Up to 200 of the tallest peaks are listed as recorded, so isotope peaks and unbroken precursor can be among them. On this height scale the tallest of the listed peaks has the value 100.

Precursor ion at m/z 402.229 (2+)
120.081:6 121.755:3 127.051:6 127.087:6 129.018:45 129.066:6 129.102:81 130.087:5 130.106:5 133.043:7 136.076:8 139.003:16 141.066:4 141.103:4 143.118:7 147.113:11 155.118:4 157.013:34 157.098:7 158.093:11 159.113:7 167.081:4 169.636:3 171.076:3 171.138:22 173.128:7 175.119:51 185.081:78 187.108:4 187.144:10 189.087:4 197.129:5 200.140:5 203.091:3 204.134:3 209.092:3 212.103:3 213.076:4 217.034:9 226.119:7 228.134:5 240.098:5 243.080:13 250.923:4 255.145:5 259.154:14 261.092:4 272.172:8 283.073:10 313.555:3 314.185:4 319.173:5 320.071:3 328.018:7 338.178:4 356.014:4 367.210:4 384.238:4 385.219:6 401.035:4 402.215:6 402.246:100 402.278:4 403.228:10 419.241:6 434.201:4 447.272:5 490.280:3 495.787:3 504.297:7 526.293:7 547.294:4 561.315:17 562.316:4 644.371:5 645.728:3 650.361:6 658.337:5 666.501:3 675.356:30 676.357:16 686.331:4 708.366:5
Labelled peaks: y1+ 175.12, y3+ 419.24, y4+ 490.28, y5+ 561.32, y6+ 675.36, y6++ 338.18, b3+ 314.19, b4+ 385.22, y1-NH3+ 158.09, y6-NH3+ 658.34, b2-NH3+ 226.12, b4-H2O+ 367.21, imm. F 120.08, y5+ iso1 562.32, y6+ iso1 676.36
ID: KNAAPFR
Assignment confidence: high
Modified residues: none
Calculated mass: 802.4450 Da
Explained intensity: 20%
Backbone bonds with an ion: 5 of 6
Protein match: Guanine nucleotide-binding protein-like 3 (GNL3, Q9BVP2)
Protein's organism: Homo sapiens
Precursor neutral mass: 802.443 Da

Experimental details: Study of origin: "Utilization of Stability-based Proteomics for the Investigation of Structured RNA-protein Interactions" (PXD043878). Origin (species): Homo sapiens. Sample details: strain: LNCaP; material: nuclear lysate. The digest was prepared with trypsin. The mass spectrometer used was Orbitrap Exploris 480, with HCD as the fragmentation method.